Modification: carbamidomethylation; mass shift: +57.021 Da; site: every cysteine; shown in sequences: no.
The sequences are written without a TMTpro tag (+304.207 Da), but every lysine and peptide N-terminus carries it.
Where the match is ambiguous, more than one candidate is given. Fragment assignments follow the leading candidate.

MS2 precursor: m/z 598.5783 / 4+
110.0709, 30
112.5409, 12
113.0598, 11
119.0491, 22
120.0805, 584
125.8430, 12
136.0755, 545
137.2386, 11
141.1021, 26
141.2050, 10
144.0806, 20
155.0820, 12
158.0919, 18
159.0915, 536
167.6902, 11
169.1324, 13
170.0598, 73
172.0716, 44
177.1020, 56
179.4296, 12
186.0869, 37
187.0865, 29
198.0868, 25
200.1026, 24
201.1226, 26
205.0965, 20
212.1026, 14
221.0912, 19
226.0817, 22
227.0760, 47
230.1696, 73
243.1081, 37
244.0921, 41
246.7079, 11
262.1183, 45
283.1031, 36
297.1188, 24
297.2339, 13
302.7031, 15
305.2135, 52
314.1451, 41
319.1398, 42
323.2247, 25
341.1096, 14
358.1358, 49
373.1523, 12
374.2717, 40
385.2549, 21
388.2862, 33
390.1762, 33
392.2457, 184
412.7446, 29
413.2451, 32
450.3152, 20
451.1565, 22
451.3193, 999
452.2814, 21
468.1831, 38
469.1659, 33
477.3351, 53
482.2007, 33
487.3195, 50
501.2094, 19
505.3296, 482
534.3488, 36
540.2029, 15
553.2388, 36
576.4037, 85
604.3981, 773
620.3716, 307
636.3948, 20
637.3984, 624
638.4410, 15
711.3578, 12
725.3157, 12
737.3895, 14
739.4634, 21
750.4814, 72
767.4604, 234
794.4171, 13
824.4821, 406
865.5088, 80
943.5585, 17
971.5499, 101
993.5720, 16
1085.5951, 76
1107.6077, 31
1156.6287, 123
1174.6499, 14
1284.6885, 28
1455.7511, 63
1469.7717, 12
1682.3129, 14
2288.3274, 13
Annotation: 451.32 (y1 +K), 637.40 (y2 +W), 750.48 (y3 +L), 865.51 (y4 +D), 993.57 (y6 +GA), 1107.61 (y7 +N), 392.25 (b1 +S), 505.33 (b2 +I), 604.40 (b3 +V), 767.46 (b4 +Y), 824.48 (b5 +G), 971.55 (b6 +F), 1085.60 (b7 +N), 1156.63 (b8 +A), 1284.69 (b9 +Q), 1455.75 (b11 +NG), 620.37 (y2-NH3), 487.32 (b2-H2O), 477.34 (a2), 576.40 (a3), 739.46 (a4), 943.56 (a6), 158.09 (internal-NA-CO), 172.07 (internal-NG), 177.10 (internal-GF-CO), 186.09 (internal-NA), 200.10 (internal-AQ), 205.10 (internal-GF), 221.09 (internal-YG), 243.11 (internal-QN), 244.09 (internal-GAD), 262.12 (internal-FN), 314.15 (internal-NAQ), 319.14 (internal-GFN), 358.14 (internal-NGAD), 390.18 (internal-GFNA), 482.20 (internal-YGFN), 120.08 (immonium F), 136.08 (immonium Y), 159.09 (immonium W), 305.21 (tag ion)
Peptide call: SIVYGFNAQNGADLWK - very strong, 99%
Modifications: only the fixed ones | Formula: C98[13C]14H169N23[15N]4O30 | Error: -1.6 ppm | Share of listed intensity explained: 86% | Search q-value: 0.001 | Order not fixed by the main ion series: none

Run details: The digesting enzyme was trypsin. Instrument = Orbitrap Exploris 480. Peaks come from MaxQuant's processed lists, in which most multiply charged fragments are given as 1+.